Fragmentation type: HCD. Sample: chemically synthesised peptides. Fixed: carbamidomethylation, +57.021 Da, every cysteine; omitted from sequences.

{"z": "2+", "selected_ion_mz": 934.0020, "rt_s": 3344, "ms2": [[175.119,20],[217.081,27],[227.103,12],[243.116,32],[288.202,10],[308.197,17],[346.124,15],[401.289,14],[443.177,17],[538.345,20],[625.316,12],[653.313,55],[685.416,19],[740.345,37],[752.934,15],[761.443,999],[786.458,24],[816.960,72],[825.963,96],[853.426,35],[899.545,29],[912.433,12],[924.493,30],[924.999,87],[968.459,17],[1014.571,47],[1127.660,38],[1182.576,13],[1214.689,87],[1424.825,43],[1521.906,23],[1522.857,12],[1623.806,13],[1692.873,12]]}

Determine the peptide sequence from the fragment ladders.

Since the precursor at m/z 934.0020 has charge 2+, its neutral mass is 1865.989 Da.

From a start of water plus a proton (19.018), the y ions read from the C-terminal end:
y1 175.119: +156.101 = R
y2 288.202: +113.083 = L/I
y3 401.289: +113.087 = L/I
y4 538.345: +137.056 = H
y5 685.416: +147.071 = F
y6 786.458: +101.042 = T
y7 899.545: +113.087 = L/I
y8 1014.571: +115.026 = D
y9 1127.660: +113.089 = L/I
y10 1214.689: +87.029 = S
y12 1424.825: +210.136 = a gap that could be L/I + P
Remainder from the last y ion to MH+: 442.17 = a stretch that the mass alone does not identify

Take a proton (1.007) as the start and read the b series from the N-terminus:
b2 217.081: +216.074 = a gap that could be D + T, or E + S
b3 346.124: +129.043 = E
b4 443.177: +97.053 = P
b6 653.313: +210.136 = a gap that could be L/I + P
b7 740.345: +87.032 = S
b8 853.426: +113.081 = L/I
b9 968.459: +115.033 = D
b 1692.873: +724.414 = a stretch that the mass alone does not identify
MH+ minus water minus the last b ion: 156.11 = R

So far the sequence reads <gap 216.074>EP<gap 210.136>SLDLTFHLLR, with masses in place of the unread parts. L is written for L/I.

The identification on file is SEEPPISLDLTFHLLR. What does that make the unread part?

The gap of 216.074 is SE, calculated 216.075.
The gap of 210.136 is PI, calculated 210.137.
The peptide's calculated mass is 1865.989 Da.

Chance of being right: 99%
Peak labels: y13²⁺ (761.443); y14²⁺ (825.963); y10 (1214.689); p-H2O²⁺ (924.999); y14-H2O²⁺ (816.960); b6 (653.313); y8 (1014.571); y12 (1424.825); y9 (1127.660); b7 (740.345); b8 (853.426); y7 (899.545); b2 (217.081); y6 (786.458); y1 (175.119); y4 (538.345); y5 (685.416); b9 (968.459); b4 (443.177); int. PPI (308.197); b3 (346.124); y13-NH3²⁺ (752.934); y3 (401.289); a6 (625.316); int. EP (227.103); b15 (1692.873); y2 (288.202)